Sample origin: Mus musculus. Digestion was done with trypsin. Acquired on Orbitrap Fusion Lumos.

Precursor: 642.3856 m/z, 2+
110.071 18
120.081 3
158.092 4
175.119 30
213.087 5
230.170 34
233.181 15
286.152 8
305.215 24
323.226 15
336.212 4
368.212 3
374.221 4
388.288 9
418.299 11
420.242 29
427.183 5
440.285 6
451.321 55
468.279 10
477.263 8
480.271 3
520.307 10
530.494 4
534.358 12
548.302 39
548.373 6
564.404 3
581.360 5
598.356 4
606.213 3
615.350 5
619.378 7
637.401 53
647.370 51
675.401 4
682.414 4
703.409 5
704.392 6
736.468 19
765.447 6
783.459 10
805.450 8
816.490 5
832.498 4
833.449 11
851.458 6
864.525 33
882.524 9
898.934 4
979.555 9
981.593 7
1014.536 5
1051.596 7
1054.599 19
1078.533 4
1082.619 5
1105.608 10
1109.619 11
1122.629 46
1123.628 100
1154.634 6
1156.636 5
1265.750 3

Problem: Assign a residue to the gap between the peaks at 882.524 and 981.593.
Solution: Observed difference: 99.069. Matching residue: valine (V). Residue mass: 99.068.

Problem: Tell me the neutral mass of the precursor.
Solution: It is 1282.757 Da, since (m/z − 1.00728) × 2 gives that value.

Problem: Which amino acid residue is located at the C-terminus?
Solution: R = arginine.

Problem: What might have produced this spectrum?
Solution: (tmtpro)-YITTVVQR
P(correct): 0.99
Alternatives: -

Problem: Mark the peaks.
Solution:
158.092	y1-NH3
175.119	y1
286.152	y2-NH3
305.215	cleaved tag
440.285	a1
468.279	b1
581.360	b2
682.414	b3
703.409	y6
765.447	b4-H2O
783.459	b4
816.490	y7
864.525	b5-H2O
882.524	b5
981.593	b6

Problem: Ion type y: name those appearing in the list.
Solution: y1, y6 and y7.

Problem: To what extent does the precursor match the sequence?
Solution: The calculated m/z comes out at 642.3858, for an error of -0.3 ppm.

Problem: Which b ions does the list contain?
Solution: b1, b2, b3, b4, b5 and b6.